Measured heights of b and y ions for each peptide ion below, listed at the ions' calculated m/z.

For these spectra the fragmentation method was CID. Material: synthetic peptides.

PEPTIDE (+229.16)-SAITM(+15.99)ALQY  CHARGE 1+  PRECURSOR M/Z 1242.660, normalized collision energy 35
388.239 | 6.0 [b(2)]
501.323 | 20.0 [b(3)]
602.371 | 21.0 [b(4)]
641.296 | 2.0 [y(5)]
742.344 | 1.0 [y(6)]
749.406 | 17.0 [b(5)]
820.444 | 39.0 [b(6)]
933.528 | 69.0 [b(7)]
1061.586 | 100.0 [b(8)]

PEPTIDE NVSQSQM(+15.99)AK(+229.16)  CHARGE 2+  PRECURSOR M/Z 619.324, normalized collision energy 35
214.119 | 14.0 [b(2)]
301.151 | 2.0 [b(3)]
376.276 | 31.0 [y(1)]
405.223 | 8.0 [y(5) 2+]
429.209 | 6.0 [b(4)]
447.313 | 30.0 [y(2)]
469.252 | 8.0 [y(6) 2+]
512.768 | 100.0 [y(7) 2+]
516.241 | 6.0 [b(5)]
562.303 | 9.0 [y(8) 2+]
594.348 | 18.0 [y(3)]
644.300 | 4.0 [b(6)]
722.407 | 18.0 [y(4)]
791.335 | 12.0 [b(7)]
809.439 | 39.0 [y(5)]
862.372 | 16.0 [b(8)]
937.497 | 2.0 [y(6)]
1024.529 | 14.0 [y(7)]

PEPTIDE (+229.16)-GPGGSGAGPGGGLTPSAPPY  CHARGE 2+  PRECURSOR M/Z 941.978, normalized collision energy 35
279.134 | 7.0 [y(2)]
376.187 | 75.6 [y(3)]
384.244 | 1.2 [b(2)]
447.224 | 5.8 [y(4)]
534.256 | 2.3 [y(5)]
585.319 | 3.5 [b(5)]
631.309 | 47.7 [y(6)]
642.341 | 3.5 [b(6)]
713.378 | 16.3 [b(7)]
732.356 | 16.3 [y(7)]
770.399 | 15.1 [b(8)]
845.440 | 2.3 [y(8)]
867.452 | 3.5 [b(9)]
902.462 | 5.8 [y(9)]
924.474 | 38.4 [b(10)]
959.483 | 1.2 [y(10)]
981.495 | 2.3 [b(11)]
1038.517 | 1.2 [b(12)]
1113.557 | 3.5 [y(12)]
1151.601 | 16.3 [b(13)]
1170.579 | 7.0 [y(13)]
1252.648 | 68.6 [b(14)]
1298.638 | 3.5 [y(15)]
1436.733 | 3.5 [b(16)]
1507.770 | 100.0 [b(17)]

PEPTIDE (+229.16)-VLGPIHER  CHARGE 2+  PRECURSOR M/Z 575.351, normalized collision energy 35
175.119 | 21.0 [y(1)]
304.162 | 6.0 [y(2)]
329.239 | 54.0 [b(1)]
354.693 | 2.0 [y(6) 2+]
411.235 | 3.0 [y(7) 2+]
423.774 | 33.0 [b(6) 2+]
441.220 | 15.0 [y(3)]
442.323 | 40.0 [b(2)]
488.295 | 41.0 [b(7) 2+]
499.344 | 25.0 [b(3)]
554.305 | 30.0 [y(4)]
596.397 | 6.0 [b(4)]
651.357 | 22.0 [y(5)]
708.379 | 61.0 [y(6)]
709.481 | 70.0 [b(5)]
821.463 | 100.0 [y(7)]
846.540 | 22.0 [b(6)]
975.582 | 62.0 [b(7)]

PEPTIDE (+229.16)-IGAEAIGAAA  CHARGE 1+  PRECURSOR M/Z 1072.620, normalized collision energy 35
343.254 | 4.0 [b(1)]
400.276 | 6.0 [b(2)]
471.313 | 11.0 [b(3)]
600.355 | 51.0 [b(4)]
671.393 | 88.0 [b(5)]
784.477 | 88.0 [b(6)]
841.498 | 61.0 [b(7)]
912.535 | 100.0 [b(8)]
983.572 | 91.0 [b(9)]

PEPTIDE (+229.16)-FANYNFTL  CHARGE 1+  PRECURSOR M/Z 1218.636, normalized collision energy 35
377.239 | 7.0 [b(1)]
448.276 | 11.0 [b(2)]
562.319 | 27.0 [b(3)]
725.382 | 33.0 [b(4)]
839.425 | 66.0 [b(5)]
842.404 | 1.0 [y(7)]
986.493 | 100.0 [b(6)]
1087.541 | 75.0 [b(7)]

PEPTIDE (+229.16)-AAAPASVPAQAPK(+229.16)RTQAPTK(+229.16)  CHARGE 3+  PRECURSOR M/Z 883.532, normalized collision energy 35
301.207 | 8.0 [b(1)]
372.244 | 11.0 [b(2)]
376.276 | 7.0 [y(1)]
443.282 | 17.0 [b(3)]
477.323 | 3.0 [y(2)]
540.334 | 2.0 [b(4)]
574.376 | 9.0 [y(3)]
611.371 | 5.0 [b(5)]
645.413 | 3.0 [y(4)]
698.403 | 7.0 [b(6)]
742.969 | 8.0 [y(9) 2+]
773.472 | 6.0 [y(5)]
778.488 | 5.0 [y(10) 2+]
797.472 | 12.0 [b(7)]
809.988 | 5.0 [b(13) 2+]
842.517 | 7.0 [y(11) 2+]
894.525 | 6.0 [b(8)]
926.562 | 38.0 [y(13) 2+]
965.562 | 1.0 [b(9)]
976.096 | 5.0 [y(14) 2+]
1002.591 | 7.0 [b(16) 2+]
1019.612 | 9.0 [y(15) 2+]
1030.621 | 3.0 [y(7)]
1038.110 | 4.0 [b(17) 2+]
1055.131 | 3.0 [y(16) 2+]
1086.636 | 1.0 [b(18) 2+]
1093.620 | 2.0 [b(10)]
1103.657 | 100.0 [y(17) 2+]
1137.160 | 4.0 [b(19) 2+]
1139.176 | 20.0 [y(18) 2+]
1164.657 | 3.0 [b(11)]
1174.694 | 17.0 [y(19) 2+]
1261.710 | 2.0 [b(12)]
1484.931 | 5.0 [y(9)]
1852.117 | 3.0 [y(13)]

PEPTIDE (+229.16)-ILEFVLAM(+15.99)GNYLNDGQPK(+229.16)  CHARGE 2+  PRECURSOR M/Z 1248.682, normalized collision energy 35
376.276 | 3.7 [y(1)]
456.338 | 9.3 [b(2)]
473.328 | 100.0 [y(2)]
585.381 | 44.4 [b(3)]
601.387 | 1.9 [y(3)]
658.409 | 83.3 [y(4)]
732.449 | 61.1 [b(4)]
773.435 | 14.8 [y(5)]
831.518 | 96.3 [b(5)]
833.427 | 3.7 [y(13) 2+]
887.478 | 27.8 [y(6)]
944.602 | 98.1 [b(6)]
1000.562 | 25.9 [y(7)]
1015.639 | 90.7 [b(7)]
1162.674 | 27.8 [b(8)]
1163.626 | 31.5 [y(8)]
1219.696 | 7.4 [b(9)]
1277.669 | 11.1 [y(9)]
1333.739 | 13.0 [b(10)]
1334.690 | 64.8 [y(10)]
1481.726 | 31.5 [y(11)]
1496.802 | 16.7 [b(11)]
1552.763 | 35.2 [y(12)]
1609.886 | 14.8 [b(12)]
1665.847 | 24.1 [y(13)]
1723.929 | 5.6 [b(13)]
1764.915 | 7.4 [y(14)]
1838.956 | 29.6 [b(14)]
1895.977 | 3.7 [b(15)]
1911.984 | 7.4 [y(15)]

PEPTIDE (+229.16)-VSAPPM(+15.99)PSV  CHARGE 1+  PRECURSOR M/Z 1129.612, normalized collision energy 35
329.239 | 2.0 [b(1)]
416.271 | 9.0 [b(2)]
449.206 | 1.0 [y(4)]
487.308 | 29.0 [b(3)]
546.259 | 2.0 [y(5)]
584.361 | 8.0 [b(4)]
643.312 | 100.0 [y(6)]
714.349 | 11.0 [y(7)]
801.381 | 8.0 [y(8)]
828.449 | 31.0 [b(6)]
1012.534 | 8.0 [b(8)]

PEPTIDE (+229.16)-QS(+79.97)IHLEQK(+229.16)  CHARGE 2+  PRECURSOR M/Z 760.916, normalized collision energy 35
358.229 | 25.0 [b(1)]
373.734 | 5.0 [y(4) 2+]
376.276 | 72.0 [y(1)]
388.189 | 3.0 [b(4) 2+]
442.264 | 7.0 [y(5) 2+]
444.731 | 7.0 [b(5) 2+]
498.806 | 11.0 [y(6) 2+]
504.334 | 46.0 [y(2)]
509.252 | 7.0 [b(6) 2+]
525.227 | 11.0 [b(2)]
573.281 | 48.0 [b(7) 2+]
582.305 | 7.0 [y(7) 2+]
633.377 | 78.0 [y(3)]
638.311 | 8.0 [b(3)]
746.461 | 68.0 [y(4)]
775.370 | 16.0 [b(4)]
883.520 | 100.0 [y(5)]
888.454 | 21.0 [b(5)]
996.604 | 70.0 [y(6)]
1017.497 | 28.0 [b(6)]
1145.555 | 14.0 [b(7)]
1163.602 | 11.0 [y(7)]